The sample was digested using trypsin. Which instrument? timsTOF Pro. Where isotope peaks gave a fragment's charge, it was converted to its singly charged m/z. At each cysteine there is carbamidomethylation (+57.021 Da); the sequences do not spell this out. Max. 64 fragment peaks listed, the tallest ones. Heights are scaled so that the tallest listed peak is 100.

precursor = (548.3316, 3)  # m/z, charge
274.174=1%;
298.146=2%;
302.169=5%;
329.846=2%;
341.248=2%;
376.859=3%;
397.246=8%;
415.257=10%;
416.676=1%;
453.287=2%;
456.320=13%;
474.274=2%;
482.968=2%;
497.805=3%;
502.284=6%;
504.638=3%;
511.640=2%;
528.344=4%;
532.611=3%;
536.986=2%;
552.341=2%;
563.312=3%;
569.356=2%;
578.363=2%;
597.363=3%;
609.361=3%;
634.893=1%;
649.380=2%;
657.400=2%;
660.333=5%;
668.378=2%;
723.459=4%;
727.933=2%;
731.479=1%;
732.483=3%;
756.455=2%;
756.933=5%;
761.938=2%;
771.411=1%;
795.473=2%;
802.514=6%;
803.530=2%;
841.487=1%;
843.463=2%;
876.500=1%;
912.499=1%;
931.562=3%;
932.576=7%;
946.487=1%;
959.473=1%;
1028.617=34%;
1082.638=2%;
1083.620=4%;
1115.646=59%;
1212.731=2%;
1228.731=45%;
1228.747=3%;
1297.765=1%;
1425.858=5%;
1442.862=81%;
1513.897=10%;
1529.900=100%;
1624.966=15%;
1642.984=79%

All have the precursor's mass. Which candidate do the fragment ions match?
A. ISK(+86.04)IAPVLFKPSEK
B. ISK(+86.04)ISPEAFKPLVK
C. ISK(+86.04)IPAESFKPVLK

B: ISK(+86.04)ISPEAFKPLVK.

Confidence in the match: 90%
Fragment annotation: y4 = 456.320; y6 = 731.479; y7 = 802.514; y8 = 931.562; y9 = 1028.617; y10 = 1115.646; y11 = 1228.731; y12 = 1442.862; y13 = 1529.900; b3 = 415.257; b4 = 528.344; b8 = 912.499; y12-NH3 = 1425.858; y13-H2O 2+ = 756.455; y13-NH3 2+ = 756.933; b3-H2O = 397.246; b5-H2O = 597.363; precursor = 1642.984; internal-SK(+86.04) = 302.169; internal-SK(+86.04)IS = 502.284